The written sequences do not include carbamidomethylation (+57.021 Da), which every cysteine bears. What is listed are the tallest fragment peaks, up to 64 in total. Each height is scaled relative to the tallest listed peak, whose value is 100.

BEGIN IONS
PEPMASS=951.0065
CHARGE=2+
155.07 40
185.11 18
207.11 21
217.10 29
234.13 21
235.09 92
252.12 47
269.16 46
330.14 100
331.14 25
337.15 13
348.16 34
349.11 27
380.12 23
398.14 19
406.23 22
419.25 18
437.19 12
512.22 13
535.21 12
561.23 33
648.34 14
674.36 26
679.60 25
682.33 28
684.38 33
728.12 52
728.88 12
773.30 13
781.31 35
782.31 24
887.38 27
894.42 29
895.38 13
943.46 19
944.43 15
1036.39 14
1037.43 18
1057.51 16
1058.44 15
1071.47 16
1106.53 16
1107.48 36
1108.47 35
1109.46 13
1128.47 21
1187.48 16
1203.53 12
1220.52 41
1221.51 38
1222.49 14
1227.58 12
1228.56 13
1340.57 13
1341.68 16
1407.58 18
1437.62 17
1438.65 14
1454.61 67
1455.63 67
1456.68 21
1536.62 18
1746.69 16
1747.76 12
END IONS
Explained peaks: y1 +K[Label:13C(6)15N(2)] (155.07); y2 +N (269.16); y3 +E (398.14); y4 +Y (561.23); y5 +L (674.36); y6 +V (773.30); y8 +GL (943.46); y9 +Y (1106.53); y10 +N (1220.52); y11++ +H (679.60); y12 +P (1454.61); y12++ (728.12); b2 +FS (235.09); b3 +L (348.16); b10 (1128.47); b11 +V (1227.58); y2-NH3 (252.12); y3-H2O (380.12); y10-NH3 (1203.53); y12-NH3 (1437.62); b2-H2O (217.10); b3-H2O (330.14); a2 (207.11); a4 (419.25); b12 or y11-NH3 (1340.57); y10 isotope (1221.51); y12-NH3 isotope (1438.65); y12 isotope (1455.63)
Potential peptides:
* FSLVPHNYGLVLYENK[Label:13C(6)15N(2)] | 99%
Mods: a heavy SILAC label on K16; Chemical formula: C84[13C]6H133N19[15N]2O24; Theoretical neutral mass: 1899.9974 Da; Intensity explained: 58%; Bond coverage: 13 of 15; Precursor neutral mass: 1899.998 Da; Order not fixed by the main ion series: F1-S2, G9-L10

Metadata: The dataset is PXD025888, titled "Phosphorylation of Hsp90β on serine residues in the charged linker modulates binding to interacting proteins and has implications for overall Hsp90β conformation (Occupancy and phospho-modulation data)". Sample from Homo sapiens. Note that the instrument was Orbitrap Fusion. Expect fragment mass errors of up to 0.5 m/z.